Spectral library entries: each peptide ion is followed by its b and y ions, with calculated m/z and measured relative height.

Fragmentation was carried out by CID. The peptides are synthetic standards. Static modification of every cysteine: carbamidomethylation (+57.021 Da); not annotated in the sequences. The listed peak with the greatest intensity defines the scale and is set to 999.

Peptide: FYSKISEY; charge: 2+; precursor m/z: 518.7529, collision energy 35
m/z=889.43, I=50 <y7>
m/z=855.42, I=180 <b7>
m/z=726.37, I=999 <y6>
m/z=639.35, I=80 <b5>
m/z=526.27, I=10 <b4>
m/z=511.24, I=30 <y4>
m/z=428.22, I=20 <b7²⁺>
m/z=398.16, I=50 <y3>
m/z=311.14, I=270 <b2>
m/z=182.08, I=90 <y1>

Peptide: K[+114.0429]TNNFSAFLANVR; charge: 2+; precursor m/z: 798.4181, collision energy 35
m/z=1421.72, I=100 <b12>
m/z=1353.69, I=70 <y12>
m/z=1322.65, I=50 <b11>
m/z=1252.64, I=669 <y11>
m/z=1208.61, I=130 <b10>
m/z=1138.60, I=250 <y10>
m/z=1137.57, I=190 <b9>
m/z=1024.48, I=509 <b8>
m/z=877.42, I=999 <b7>
m/z=806.38, I=30 <b6>
m/z=790.46, I=949 <y7>
m/z=719.42, I=759 <y6>
m/z=677.35, I=70 <y12²⁺>
m/z=661.83, I=40 <b11²⁺>
m/z=626.83, I=10 <y11²⁺>
m/z=604.81, I=20 <b10²⁺>
m/z=572.35, I=509 <y5>
m/z=569.80, I=30 <y10²⁺>
m/z=569.29, I=30 <b9²⁺>
m/z=512.75, I=20 <b8²⁺>
m/z=459.27, I=420 <y4>
m/z=458.24, I=100 <b3>
m/z=439.25, I=60 <y8²⁺>
m/z=403.69, I=20 <b6²⁺>
m/z=388.23, I=210 <y3>
m/z=360.21, I=20 <y6²⁺>
m/z=344.19, I=200 <b2>
m/z=274.19, I=40 <y2>

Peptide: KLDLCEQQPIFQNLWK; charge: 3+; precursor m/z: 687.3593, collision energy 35
m/z=1225.62, I=30 <b10>
m/z=1173.64, I=20 <y9>
m/z=1045.58, I=999 <y8>
m/z=1015.49, I=569 <b8>
m/z=957.48, I=200 <b15²⁺>
m/z=948.53, I=120 <y7>
m/z=909.95, I=20 <y14²⁺>
m/z=887.43, I=220 <b7>
m/z=864.44, I=220 <b14²⁺>
m/z=852.43, I=30 <y13²⁺>
m/z=835.45, I=609 <y6>
m/z=807.90, I=40 <b13²⁺>
m/z=795.89, I=50 <y12²⁺>
m/z=759.37, I=180 <b6>
m/z=750.88, I=90 <b12²⁺>
m/z=715.88, I=60 <y11²⁺>
m/z=651.35, I=110 <y10²⁺>
m/z=630.33, I=180 <b5>
m/z=613.32, I=340 <b10²⁺>
m/z=587.32, I=120 <y9²⁺>
m/z=560.32, I=60 <y4>
m/z=556.77, I=240 <b9²⁺>
m/z=523.30, I=809 <y8²⁺>
m/z=508.25, I=470 <b8²⁺>
m/z=474.77, I=10 <y7²⁺>
m/z=470.30, I=150 <b4>
m/z=446.28, I=40 <y3>
m/z=444.22, I=190 <b7²⁺>
m/z=418.23, I=80 <y6²⁺>
m/z=380.19, I=30 <b6²⁺>
m/z=357.21, I=50 <b3>
m/z=333.19, I=80 <y2>
m/z=315.67, I=10 <b5²⁺>
m/z=235.65, I=40 <b4²⁺>

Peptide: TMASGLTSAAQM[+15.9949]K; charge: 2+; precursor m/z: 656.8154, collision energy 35
m/z=1166.52, I=60 <b12>
m/z=1080.54, I=490 <y11>
m/z=1019.48, I=90 <b11>
m/z=1009.50, I=420 <y10>
m/z=922.47, I=400 <y9>
m/z=891.42, I=130 <b10>
m/z=865.44, I=190 <y8>
m/z=820.39, I=120 <b9>
m/z=752.36, I=999 <y7>
m/z=749.35, I=70 <b8>
m/z=662.32, I=20 <b7>
m/z=651.31, I=120 <y6>
m/z=606.29, I=40 <y12²⁺>
m/z=564.28, I=280 <y5>
m/z=561.27, I=220 <b6>
m/z=540.77, I=519 <y11²⁺>
m/z=505.25, I=50 <y10²⁺>
m/z=493.24, I=410 <y4>
m/z=461.74, I=20 <y9²⁺>
m/z=448.19, I=30 <b5>
m/z=422.21, I=160 <y3>
m/z=391.16, I=60 <b4>
m/z=304.13, I=90 <b3>
m/z=294.15, I=100 <y2>
m/z=233.10, I=130 <b2>